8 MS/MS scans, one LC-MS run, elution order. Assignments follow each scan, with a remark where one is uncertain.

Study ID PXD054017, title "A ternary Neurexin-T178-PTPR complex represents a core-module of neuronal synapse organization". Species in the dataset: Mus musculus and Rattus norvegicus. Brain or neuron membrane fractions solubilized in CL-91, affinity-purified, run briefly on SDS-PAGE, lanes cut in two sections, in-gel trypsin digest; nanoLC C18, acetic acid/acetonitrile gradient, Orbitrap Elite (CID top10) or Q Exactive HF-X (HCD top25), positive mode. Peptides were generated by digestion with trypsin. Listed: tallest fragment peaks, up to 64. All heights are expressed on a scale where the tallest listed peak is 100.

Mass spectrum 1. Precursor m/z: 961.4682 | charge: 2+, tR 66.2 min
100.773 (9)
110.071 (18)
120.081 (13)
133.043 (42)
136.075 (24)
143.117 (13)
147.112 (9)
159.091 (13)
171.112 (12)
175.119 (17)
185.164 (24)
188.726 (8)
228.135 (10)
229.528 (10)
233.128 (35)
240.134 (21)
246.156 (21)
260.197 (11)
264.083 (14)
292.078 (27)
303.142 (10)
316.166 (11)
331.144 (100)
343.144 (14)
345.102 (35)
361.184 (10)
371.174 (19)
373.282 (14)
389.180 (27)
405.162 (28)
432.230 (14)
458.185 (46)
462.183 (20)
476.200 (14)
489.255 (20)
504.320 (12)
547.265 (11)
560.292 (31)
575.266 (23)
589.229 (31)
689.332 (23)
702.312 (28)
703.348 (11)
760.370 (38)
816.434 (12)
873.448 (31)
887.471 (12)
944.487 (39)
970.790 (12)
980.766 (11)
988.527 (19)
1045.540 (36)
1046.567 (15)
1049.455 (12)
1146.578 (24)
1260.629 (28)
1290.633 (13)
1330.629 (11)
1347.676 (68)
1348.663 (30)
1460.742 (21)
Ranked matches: unidentified

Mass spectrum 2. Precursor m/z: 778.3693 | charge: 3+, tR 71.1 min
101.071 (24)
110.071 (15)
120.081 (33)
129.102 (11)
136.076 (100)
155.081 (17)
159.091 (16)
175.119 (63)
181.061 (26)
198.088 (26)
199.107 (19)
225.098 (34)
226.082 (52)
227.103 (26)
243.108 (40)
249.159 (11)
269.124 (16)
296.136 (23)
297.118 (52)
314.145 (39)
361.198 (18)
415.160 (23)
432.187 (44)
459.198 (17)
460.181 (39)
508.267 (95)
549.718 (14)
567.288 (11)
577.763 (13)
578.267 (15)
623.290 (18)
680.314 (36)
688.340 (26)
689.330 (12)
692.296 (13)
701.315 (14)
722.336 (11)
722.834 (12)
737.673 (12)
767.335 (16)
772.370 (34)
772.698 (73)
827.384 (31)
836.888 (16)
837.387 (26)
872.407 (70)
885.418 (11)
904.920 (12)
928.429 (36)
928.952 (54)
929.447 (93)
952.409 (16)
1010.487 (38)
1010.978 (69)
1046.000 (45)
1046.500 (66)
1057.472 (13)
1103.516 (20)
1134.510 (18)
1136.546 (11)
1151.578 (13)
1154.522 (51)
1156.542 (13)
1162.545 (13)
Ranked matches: no confident match

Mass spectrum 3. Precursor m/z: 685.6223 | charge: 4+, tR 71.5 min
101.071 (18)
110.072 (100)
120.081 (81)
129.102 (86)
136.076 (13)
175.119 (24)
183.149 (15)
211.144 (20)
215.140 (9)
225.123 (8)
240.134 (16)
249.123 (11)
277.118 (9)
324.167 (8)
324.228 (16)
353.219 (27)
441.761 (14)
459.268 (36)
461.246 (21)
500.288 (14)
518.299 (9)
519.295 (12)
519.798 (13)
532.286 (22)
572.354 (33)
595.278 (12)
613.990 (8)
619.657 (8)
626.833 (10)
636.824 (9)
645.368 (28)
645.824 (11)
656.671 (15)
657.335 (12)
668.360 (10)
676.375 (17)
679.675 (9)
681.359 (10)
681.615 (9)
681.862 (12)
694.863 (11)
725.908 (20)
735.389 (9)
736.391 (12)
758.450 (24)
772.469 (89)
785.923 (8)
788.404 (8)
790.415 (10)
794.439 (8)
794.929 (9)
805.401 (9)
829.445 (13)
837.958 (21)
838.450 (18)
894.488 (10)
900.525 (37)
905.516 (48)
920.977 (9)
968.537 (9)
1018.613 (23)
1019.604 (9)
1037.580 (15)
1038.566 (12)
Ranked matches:
#1 [Formyl]-ITKFESAFLSHVVSQHQSLLGNIR - about even, 60%
#2 ITK[Formyl]FESAFLSHVVSQHQSLLGNIR - less likely, 20%
#3 IT[Formyl]KFESAFLSHVVSQHQSLLGNIR - less likely, 5%
The fragments leave the site open.
Annotation, assuming the first:
101.071 (18) immonium Q
110.072 (100) immonium H
120.081 (81) immonium F
129.102 (86) ?
136.076 (13) ?
175.119 (24) y1
183.149 (15) ?
211.144 (20) ?
215.140 (9) a2
225.123 (8) b2-H2O
240.134 (16) ?
249.123 (11) internal FE-CO
277.118 (9) internal FE
324.167 (8) internal SHV
324.228 (16) ?
353.219 (27) b3-H2O
441.761 (14) y8-H2O 2+
459.268 (36) y4
461.246 (21) ?
500.288 (14) b4-H2O
518.299 (9) b4
519.295 (12) y9 2+
519.798 (13) y9 2+ iso1
532.286 (22) ?
572.354 (33) y5
595.278 (12) ?
613.990 (8) b16 3+
619.657 (8) ?
626.833 (10) y11 2+
636.824 (9) b11-NH3 2+
645.368 (28) ?
645.824 (11) ?
656.671 (15) b17 3+
657.335 (12) ?
668.360 (10) ?
676.375 (17) y12 2+
679.675 (9) ?
681.359 (10) precursor-NH3 4+
681.615 (9) precursor-NH3 4+ iso1
681.862 (12) precursor-NH3 4+ iso2
694.863 (11) b12 2+
725.908 (20) y13 2+
735.389 (9) b13-H2O 2+
736.391 (12) ?
758.450 (24) ?
772.469 (89) y7
785.923 (8) y14-NH3 2+
788.404 (8) ?
790.415 (10) y21 3+
794.439 (8) y14 2+
794.929 (9) ?
805.401 (9) b7
829.445 (13) y15-NH3 2+
837.958 (21) y15 2+
838.450 (18) ?
894.488 (10) y16 2+
900.525 (37) y8
905.516 (48) ?
920.977 (9) ?
968.537 (9) ?
1018.613 (23) ?
1019.604 (9) ?
1037.580 (15) y9
1038.566 (12) y19-NH3 2+

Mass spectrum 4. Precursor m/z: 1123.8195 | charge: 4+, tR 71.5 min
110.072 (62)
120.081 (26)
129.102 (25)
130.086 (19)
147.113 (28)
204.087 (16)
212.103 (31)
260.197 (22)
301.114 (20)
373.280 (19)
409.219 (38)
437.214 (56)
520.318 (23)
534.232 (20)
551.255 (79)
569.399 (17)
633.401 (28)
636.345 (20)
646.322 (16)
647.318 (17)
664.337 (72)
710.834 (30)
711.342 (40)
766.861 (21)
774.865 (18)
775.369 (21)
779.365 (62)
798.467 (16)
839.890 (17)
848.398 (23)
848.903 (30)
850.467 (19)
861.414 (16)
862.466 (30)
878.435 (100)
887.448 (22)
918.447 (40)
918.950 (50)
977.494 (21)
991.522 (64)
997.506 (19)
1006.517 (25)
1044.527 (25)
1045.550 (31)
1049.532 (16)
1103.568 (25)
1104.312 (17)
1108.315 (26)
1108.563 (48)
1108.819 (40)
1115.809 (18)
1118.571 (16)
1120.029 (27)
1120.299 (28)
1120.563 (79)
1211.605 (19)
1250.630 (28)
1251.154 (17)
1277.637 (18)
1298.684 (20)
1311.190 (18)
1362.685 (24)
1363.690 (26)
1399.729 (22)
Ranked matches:
#1 LGEHNIDVLEGNEQFINAAKIITHPNFN[Deamidated]GNTLDNDIM[Oxidation]LIK - more likely than not, 70%
#2 LGEHNIDVLEGNEQFINAAKIITHPN[Deamidated]FNGNTLDNDIM[Oxidation]LIK - less likely, 15%
#3 LGEHNIDVLEGNEQFINAAKIITHPNFNGN[Deamidated]TLDNDIM[Oxidation]LIK - less likely, 5%
The fragments leave the site open.
Annotation, assuming the first:
110.072 (62) immonium H
120.081 (26) immonium F
129.102 (25) y1-H2O
130.086 (19) y1-NH3
147.113 (28) y1
204.087 (16) ?
212.103 (31) internal PN
260.197 (22) y2
301.114 (20) internal EGN
373.280 (19) y3
409.219 (38) a4
437.214 (56) b4
520.318 (23) y4
534.232 (20) b5-NH3
551.255 (79) b5
569.399 (17) y5-CH4SO
633.401 (28) y5
636.345 (20) a6
646.322 (16) b12 2+
647.318 (17) b6-NH3
664.337 (72) b6
710.834 (30) b13 2+
711.342 (40) b13 2+ iso1
766.861 (21) ?
774.865 (18) b14 2+
775.369 (21) b14 2+ iso1
779.365 (62) b7
798.467 (16) y7-CH4SO
839.890 (17) b15-NH3 2+
848.398 (23) b15 2+
848.903 (30) b15 2+ iso1
850.467 (19) ?
861.414 (16) b8-NH3
862.466 (30) y7
878.435 (100) b8
887.448 (22) ?
918.447 (40) y16 2+
918.950 (50) y16 2+ iso1
977.494 (21) y8
991.522 (64) b9
997.506 (19) ?
1006.517 (25) ?
1044.527 (25) ?
1045.550 (31) ?
1049.532 (16) ?
1103.568 (25) ?
1104.312 (17) ?
1108.315 (26) ?
1108.563 (48) ?
1108.819 (40) ?
1115.809 (18) ?
1118.571 (16) ?
1120.029 (27) ?
1120.299 (28) ?
1120.563 (79) b10
1211.605 (19) ?
1250.630 (28) ?
1251.154 (17) ?
1277.637 (18) ?
1298.684 (20) y12-CH4SO
1311.190 (18) ?
1362.685 (24) y12
1363.690 (26) y12 iso1
1399.729 (22) ?

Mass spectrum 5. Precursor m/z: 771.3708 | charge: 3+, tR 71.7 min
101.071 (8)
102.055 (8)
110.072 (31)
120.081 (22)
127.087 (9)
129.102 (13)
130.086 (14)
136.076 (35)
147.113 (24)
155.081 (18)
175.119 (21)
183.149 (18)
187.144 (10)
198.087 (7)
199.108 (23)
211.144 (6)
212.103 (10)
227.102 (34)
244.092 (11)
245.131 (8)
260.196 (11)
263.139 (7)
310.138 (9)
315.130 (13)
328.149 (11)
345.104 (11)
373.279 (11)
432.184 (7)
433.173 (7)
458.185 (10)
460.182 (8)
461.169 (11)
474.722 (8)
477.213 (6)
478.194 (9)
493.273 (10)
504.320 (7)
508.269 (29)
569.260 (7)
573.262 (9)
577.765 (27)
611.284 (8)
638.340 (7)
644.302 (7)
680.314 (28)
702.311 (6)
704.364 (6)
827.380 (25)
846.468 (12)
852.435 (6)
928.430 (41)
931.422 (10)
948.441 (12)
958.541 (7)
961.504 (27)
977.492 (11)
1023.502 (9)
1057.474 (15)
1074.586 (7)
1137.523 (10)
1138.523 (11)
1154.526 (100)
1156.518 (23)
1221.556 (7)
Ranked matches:
#1 QN[Deamidated]AYIATQGPLPETFGDFWR - more likely than not, 70%
#2 Q[Deamidated]NAYIATQGPLPETFGDFWR - less likely, 30%
The fragments leave the site open.
Annotation, assuming the first:
101.071 (8) a1
102.055 (8) immonium E
110.072 (31) ?
120.081 (22) immonium F
127.087 (9) internal GP-CO
129.102 (13) ?
130.086 (14) ?
136.076 (35) immonium Y
147.113 (24) ?
155.081 (18) internal GP
175.119 (21) y1
183.149 (18) internal PL-CO
187.144 (10) ?
198.087 (7) ?
199.108 (23) internal PE-CO
211.144 (6) internal PL
212.103 (10) ?
227.102 (34) internal PE
244.092 (11) b2
245.131 (8) ?
260.196 (11) ?
263.139 (7) ?
310.138 (9) internal PET-H2O
315.130 (13) b3
328.149 (11) internal PET
345.104 (11) ?
373.279 (11) ?
432.184 (7) ?
433.173 (7) ?
458.185 (10) ?
460.182 (8) b4-H2O
461.169 (11) b4-NH3
474.722 (8) ?
477.213 (6) ?
478.194 (9) b4
493.273 (10) ?
504.320 (7) ?
508.269 (29) y3
569.260 (7) y9-NH3 2+
573.262 (9) b5-H2O
577.765 (27) y9 2+
611.284 (8) ?
638.340 (7) ?
644.302 (7) b6-H2O
680.314 (28) y5
702.311 (6) ?
704.364 (6) ?
827.380 (25) y6
846.468 (12) ?
852.435 (6) ?
928.430 (41) y7
931.422 (10) b9-NH3
948.441 (12) b9
958.541 (7) ?
961.504 (27) ?
977.492 (11) ?
1023.502 (9) ?
1057.474 (15) y8
1074.586 (7) ?
1137.523 (10) ?
1138.523 (11) ?
1154.526 (100) y9
1156.518 (23) ?
1221.556 (7) ?

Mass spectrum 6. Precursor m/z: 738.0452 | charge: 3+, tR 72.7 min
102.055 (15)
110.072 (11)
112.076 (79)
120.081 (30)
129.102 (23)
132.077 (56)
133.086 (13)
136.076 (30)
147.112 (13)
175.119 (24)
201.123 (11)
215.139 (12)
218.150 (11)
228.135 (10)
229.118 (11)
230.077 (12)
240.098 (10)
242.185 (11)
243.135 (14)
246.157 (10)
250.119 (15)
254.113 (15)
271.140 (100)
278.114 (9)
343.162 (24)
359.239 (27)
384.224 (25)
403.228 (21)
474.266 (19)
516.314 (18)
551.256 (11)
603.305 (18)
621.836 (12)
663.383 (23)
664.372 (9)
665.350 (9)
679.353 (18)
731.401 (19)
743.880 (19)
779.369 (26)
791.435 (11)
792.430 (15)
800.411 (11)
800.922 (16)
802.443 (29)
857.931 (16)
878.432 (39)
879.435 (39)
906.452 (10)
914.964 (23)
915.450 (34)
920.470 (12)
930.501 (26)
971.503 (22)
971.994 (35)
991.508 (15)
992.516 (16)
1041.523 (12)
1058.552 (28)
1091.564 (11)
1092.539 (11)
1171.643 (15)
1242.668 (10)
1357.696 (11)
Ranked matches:
#1 NK[Formyl]LNDLEDALQQAKEDLAR - about even, 55%
#2 [Formyl]-NKLNDLEDALQQAKEDLAR - less likely, 35%
The fragments leave the site open.
Annotation, assuming the first:
102.055 (15) immonium E
110.072 (11) ?
112.076 (79) ?
120.081 (30) ?
129.102 (23) ?
132.077 (56) ?
133.086 (13) ?
136.076 (30) b2 2+
147.112 (13) ?
175.119 (24) y1
201.123 (11) internal DL-CO
215.139 (12) internal LE-CO
218.150 (11) ?
228.135 (10) internal LN
229.118 (11) internal DL
230.077 (12) internal ND
240.098 (10) ?
242.185 (11) ?
243.135 (14) internal LE
246.157 (10) y2
250.119 (15) ?
254.113 (15) b2-NH3
271.140 (100) b2
278.114 (9) ?
343.162 (24) internal LND
359.239 (27) y3
384.224 (25) b3
403.228 (21) ?
474.266 (19) y4
516.314 (18) ?
551.256 (11) ?
603.305 (18) y5
621.836 (12) y11 2+
663.383 (23) ?
664.372 (9) ?
665.350 (9) ?
679.353 (18) y12 2+
731.401 (19) y6
743.880 (19) y13 2+
779.369 (26) ?
791.435 (11) ?
792.430 (15) ?
800.411 (11) y14 2+
800.922 (16) ?
802.443 (29) y7
857.931 (16) y15 2+
878.432 (39) ?
879.435 (39) ?
906.452 (10) y16-NH3 2+
914.964 (23) y16 2+
915.450 (34) ?
920.470 (12) ?
930.501 (26) y8
971.503 (22) y17 2+
971.994 (35) ?
991.508 (15) ?
992.516 (16) ?
1041.523 (12) y9-NH3
1058.552 (28) y9
1091.564 (11) ?
1092.539 (11) ?
1171.643 (15) y10
1242.668 (10) y11
1357.696 (11) y12

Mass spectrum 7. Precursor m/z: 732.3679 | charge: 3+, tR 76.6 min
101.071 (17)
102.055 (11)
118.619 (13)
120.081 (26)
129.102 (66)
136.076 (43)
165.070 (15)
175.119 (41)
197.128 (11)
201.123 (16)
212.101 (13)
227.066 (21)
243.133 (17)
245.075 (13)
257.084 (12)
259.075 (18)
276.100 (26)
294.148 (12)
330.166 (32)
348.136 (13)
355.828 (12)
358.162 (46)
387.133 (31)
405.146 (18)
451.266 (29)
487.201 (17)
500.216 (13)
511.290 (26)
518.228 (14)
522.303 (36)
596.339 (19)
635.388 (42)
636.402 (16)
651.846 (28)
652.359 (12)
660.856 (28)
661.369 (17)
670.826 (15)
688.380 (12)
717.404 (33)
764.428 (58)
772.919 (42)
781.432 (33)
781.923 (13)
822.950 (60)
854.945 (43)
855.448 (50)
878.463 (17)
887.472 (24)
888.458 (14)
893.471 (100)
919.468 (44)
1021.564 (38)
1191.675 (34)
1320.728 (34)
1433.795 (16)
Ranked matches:
#1 [Formyl]-TDLEM[Oxidation]QIEGLKEELAYLR - highly likely, 85%
Formula: C95H155N23O34S
Intensity explained: 78%
Annotation:
101.071 (17) immonium Q
102.055 (11) a1
118.619 (13) ?
120.081 (26) ?
129.102 (66) ?
136.076 (43) immonium Y
165.070 (15) ?
175.119 (41) y1
197.128 (11) ?
201.123 (16) ?
212.101 (13) ?
227.066 (21) b2-H2O
243.133 (17) internal LE
245.075 (13) b2
257.084 (12) ?
259.075 (18) ?
276.100 (26) internal M[Oxidation]Q
294.148 (12) ?
330.166 (32) a3
348.136 (13) ?
355.828 (12) ?
358.162 (46) b3
387.133 (31) internal EM[Oxidation]Q-H2O
405.146 (18) internal EM[Oxidation]Q
451.266 (29) y3
487.201 (17) b4
500.216 (13) ?
511.290 (26) y8 2+
518.228 (14) internal LEM[Oxidation]Q
522.303 (36) y4
596.339 (19) y10 2+
635.388 (42) y5
636.402 (16) ?
651.846 (28) y11-H2O 2+
652.359 (12) y11-NH3 2+
660.856 (28) y11 2+
661.369 (17) ?
670.826 (15) ?
688.380 (12) ?
717.404 (33) y12 2+
764.428 (58) y6
772.919 (42) y13-NH3 2+
781.432 (33) y13 2+
781.923 (13) ?
822.950 (60) y14-CH4SO 2+
854.945 (43) y14 2+
855.448 (50) y14 2+ iso1
878.463 (17) ?
887.472 (24) y15-CH4SO 2+
888.458 (14) ?
893.471 (100) y7
919.468 (44) y15 2+
1021.564 (38) y8
1191.675 (34) y10
1320.728 (34) y11
1433.795 (16) y12

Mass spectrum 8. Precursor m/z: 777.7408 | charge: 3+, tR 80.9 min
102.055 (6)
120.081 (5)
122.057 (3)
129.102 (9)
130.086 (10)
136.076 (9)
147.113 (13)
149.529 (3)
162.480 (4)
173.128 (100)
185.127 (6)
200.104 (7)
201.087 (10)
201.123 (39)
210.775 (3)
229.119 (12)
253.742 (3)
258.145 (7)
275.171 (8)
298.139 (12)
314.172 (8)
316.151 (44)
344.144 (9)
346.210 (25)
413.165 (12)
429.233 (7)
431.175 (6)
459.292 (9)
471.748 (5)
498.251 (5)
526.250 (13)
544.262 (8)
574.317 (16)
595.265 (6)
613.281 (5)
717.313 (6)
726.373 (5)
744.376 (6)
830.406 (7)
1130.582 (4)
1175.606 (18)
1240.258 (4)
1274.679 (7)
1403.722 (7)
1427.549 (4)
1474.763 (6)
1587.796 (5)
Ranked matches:
#1 SLDLDSIIAEVKAQYE[Dehydrated]DIAQK - more likely than not, 80%
Annotation:
102.055 (6) immonium E
120.081 (5) ?
122.057 (3) ?
129.102 (9) y1-H2O
130.086 (10) y1-NH3
136.076 (9) immonium Y
147.113 (13) y1
149.529 (3) ?
162.480 (4) ?
173.128 (100) a2
185.127 (6) internal IA
200.104 (7) internal AQ
201.087 (10) internal AE
201.123 (39) b2
210.775 (3) ?
229.119 (12) internal LD
253.742 (3) ?
258.145 (7) y2-NH3
275.171 (8) y2
298.139 (12) b3-H2O
314.172 (8) internal IAE
316.151 (44) b3
344.144 (9) internal DLD
346.210 (25) y3
413.165 (12) ?
429.233 (7) b4
431.175 (6) internal DLDS
459.292 (9) y4
471.748 (5) ?
498.251 (5) ?
526.250 (13) b5-H2O
544.262 (8) b5
574.317 (16) y5
595.265 (6) ?
613.281 (5) b6-H2O
717.313 (6) ?
726.373 (5) b7-H2O
744.376 (6) b7
830.406 (7) y7-H2O
1130.582 (4) ?
1175.606 (18) y10
1240.258 (4) ?
1274.679 (7) y11
1403.722 (7) y12
1427.549 (4) ?
1474.763 (6) y13
1587.796 (5) ?